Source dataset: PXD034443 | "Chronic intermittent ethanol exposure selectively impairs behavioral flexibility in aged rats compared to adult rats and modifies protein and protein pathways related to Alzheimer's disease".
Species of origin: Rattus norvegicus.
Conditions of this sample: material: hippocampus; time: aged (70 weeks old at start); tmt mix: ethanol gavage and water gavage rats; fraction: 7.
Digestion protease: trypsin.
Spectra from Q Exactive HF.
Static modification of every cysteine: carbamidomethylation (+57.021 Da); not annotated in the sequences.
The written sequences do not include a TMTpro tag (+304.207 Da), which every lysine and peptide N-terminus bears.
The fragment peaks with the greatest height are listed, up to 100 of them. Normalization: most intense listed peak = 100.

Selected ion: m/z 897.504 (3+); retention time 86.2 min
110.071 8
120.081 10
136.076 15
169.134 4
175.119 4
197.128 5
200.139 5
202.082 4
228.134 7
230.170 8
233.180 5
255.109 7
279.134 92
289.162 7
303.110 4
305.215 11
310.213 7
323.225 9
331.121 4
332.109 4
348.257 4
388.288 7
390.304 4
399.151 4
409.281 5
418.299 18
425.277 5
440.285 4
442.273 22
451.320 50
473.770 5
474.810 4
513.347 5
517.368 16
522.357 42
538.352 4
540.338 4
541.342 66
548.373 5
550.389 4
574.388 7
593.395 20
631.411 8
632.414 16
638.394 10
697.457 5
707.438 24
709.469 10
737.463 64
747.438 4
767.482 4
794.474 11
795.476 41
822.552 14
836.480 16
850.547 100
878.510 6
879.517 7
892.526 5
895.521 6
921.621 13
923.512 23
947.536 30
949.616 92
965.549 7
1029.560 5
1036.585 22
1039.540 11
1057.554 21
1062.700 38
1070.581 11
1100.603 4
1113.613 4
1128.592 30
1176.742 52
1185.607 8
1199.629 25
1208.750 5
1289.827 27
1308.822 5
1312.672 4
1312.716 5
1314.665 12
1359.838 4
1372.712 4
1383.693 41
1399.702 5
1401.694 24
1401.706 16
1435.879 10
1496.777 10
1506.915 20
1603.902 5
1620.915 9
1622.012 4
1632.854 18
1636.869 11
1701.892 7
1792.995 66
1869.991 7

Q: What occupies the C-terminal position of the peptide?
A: Lysine [K].

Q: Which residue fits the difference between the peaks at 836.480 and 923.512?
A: The distance between the peaks is 87.032, which fits the residue mass of serine (S), 87.032.

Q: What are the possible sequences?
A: {"HVPVLVLNISEDFSENAAK": "99%"}

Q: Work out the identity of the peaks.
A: 110.07 -> immonium H, 120.08 -> immonium F, 169.13 -> internal VP-CO, 197.13 -> internal VP, 200.14 -> internal LN-CO, 228.13 -> internal LN, 305.22 -> tag ion, 310.21 -> internal PVL, 332.11 -> internal SED, 409.28 -> internal VPVL, 440.29 -> internal LVLN, 442.27 -> b1, 451.32 -> y1, 513.35 -> a2, 522.36 -> y2, 541.34 -> b2, 593.40 -> y3, 638.39 -> b3, 707.44 -> y4, 709.47 -> a4, 737.46 -> b4, 822.55 -> a5, 836.48 -> y5, 850.55 -> b5, 921.62 -> a6, 923.51 -> y6, 949.62 -> b6, 1062.70 -> b7, 1070.58 -> y7, 1176.74 -> b8, 1185.61 -> y8, 1289.83 -> b9, 1359.84 -> b10-NH3, 1401.69 -> y10, 1603.90 -> b12-NH3, 1620.92 -> b12

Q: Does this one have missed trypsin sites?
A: Zero.

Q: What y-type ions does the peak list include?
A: y1, y2, y3, y4, y5, y6, y7, y8 and y10.